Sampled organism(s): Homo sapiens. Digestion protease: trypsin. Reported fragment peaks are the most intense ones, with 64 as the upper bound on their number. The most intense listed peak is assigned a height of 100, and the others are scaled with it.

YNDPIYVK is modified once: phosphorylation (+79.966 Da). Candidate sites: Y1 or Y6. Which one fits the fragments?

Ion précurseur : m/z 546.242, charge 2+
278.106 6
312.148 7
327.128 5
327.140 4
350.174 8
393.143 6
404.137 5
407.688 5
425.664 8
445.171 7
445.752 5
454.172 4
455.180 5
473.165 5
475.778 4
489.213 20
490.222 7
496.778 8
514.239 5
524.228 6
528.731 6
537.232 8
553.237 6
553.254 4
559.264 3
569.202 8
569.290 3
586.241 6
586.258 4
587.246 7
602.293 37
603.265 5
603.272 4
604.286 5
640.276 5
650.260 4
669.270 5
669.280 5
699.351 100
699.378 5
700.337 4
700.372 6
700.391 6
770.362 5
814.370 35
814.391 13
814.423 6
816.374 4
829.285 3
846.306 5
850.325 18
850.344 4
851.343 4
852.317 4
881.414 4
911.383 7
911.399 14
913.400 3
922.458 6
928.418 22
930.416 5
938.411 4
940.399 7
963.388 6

On the basis of y4+ at 602.293, y5+ at 699.351 and y6+ at 814.370, the site that fits is Y6, not Y1. YNDPIY(+79.97)VK, modified at Y6.

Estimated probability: 99%
Assigned peaks:
489.21 y3+ +Y(+79.97)VK
602.29 y4+ +I
699.35 y5+ +P
350.17 y5++
814.37 y6+ +D
407.69 y6++
928.42 y7+ +N
393.14 b3+ +YND
603.27 b5+ +PI
846.31 b6+ +Y(+79.97)
911.40 y7-NH3+
473.17 b4-NH3+
586.26 b5-NH3+
829.29 b6-NH3+
537.23 precursor-H2O++
327.13 int NDP
454.17 int PIY(+79.97)
553.24 int PIY(+79.97)V
569.20 int DPIY(+79.97)